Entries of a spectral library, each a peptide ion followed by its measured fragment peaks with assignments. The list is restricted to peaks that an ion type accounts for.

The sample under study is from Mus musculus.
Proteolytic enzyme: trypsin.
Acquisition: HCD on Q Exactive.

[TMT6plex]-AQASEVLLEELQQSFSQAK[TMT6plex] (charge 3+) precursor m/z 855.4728
101.0715,95 [imm Q];
120.0812,241 [imm F];
214.1553,125 [internal LQ-28];
215.1395,148 [internal LE-28];
225.1234,113 [internal LE-18];
230.1705,659 [intact tag];
241.0821,94 [internal EE-18];
242.1503,166 [internal LQ];
243.1342,342 [internal LE];
259.0928,209 [internal EE];
372.1769,130 [internal LEE];
376.2761,1000 [y1];
447.3135,738 [y2];
558.3423,124 [y3-17];
575.3730,244 [y3];
587.3331,94 [b4];
662.4038,439 [y4];
716.3772,629 [b5];
809.4728,109 [y5];
815.4462,914 [b6];
896.5042,192 [y6];
928.5298,623 [b7];
1041.6124,107 [b8];
1042.6207,120 [b8 13C]
Reliability: 0.99

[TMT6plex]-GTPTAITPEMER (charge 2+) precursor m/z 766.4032
158.0925,135 [y1-17];
175.1189,872 [y1];
199.1078,180 [internal TP];
227.1027,258 [internal PE];
230.1702,1000 [intact tag];
259.1968,164 [a1];
261.0901,121 [internal EM];
287.1914,574 [b1];
358.1425,118 [internal PEM];
360.2443,667 [a2];
388.2390,697 [b2];
418.1747,98 [y3-17];
435.2021,344 [y3];
487.1856,105 [internal PEME];
586.3392,187 [b4];
629.3809,215 [a5];
644.2720,180 [y5-17];
657.3766,625 [b5];
661.2958,185 [y5];
742.4645,99 [a6];
757.8964,142 [parent-17^2];
762.3456,113 [y6];
770.4596,332 [b6];
871.5070,267 [b7];
875.4283,113 [y7];
1144.5665,340 [y10]
Reliability: 0.99

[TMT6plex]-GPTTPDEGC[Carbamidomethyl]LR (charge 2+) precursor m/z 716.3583
112.0873,40 [imm R-17];
158.0927,41 [y1-17];
175.1192,179 [y1];
230.1705,1000 [intact tag];
259.1971,42 [a1];
287.1921,108 [b1];
288.2031,20 [y2];
457.2986,20 [a3];
485.2946,42 [b3];
505.2560,104 [y4];
558.3474,40 [a4];
568.3303,40 [b4-18];
586.3409,148 [b4];
634.2979,236 [y5];
798.4194,131 [b6];
846.3757,56 [y7];
1145.5242,42 [y10]
Reliability: 0.99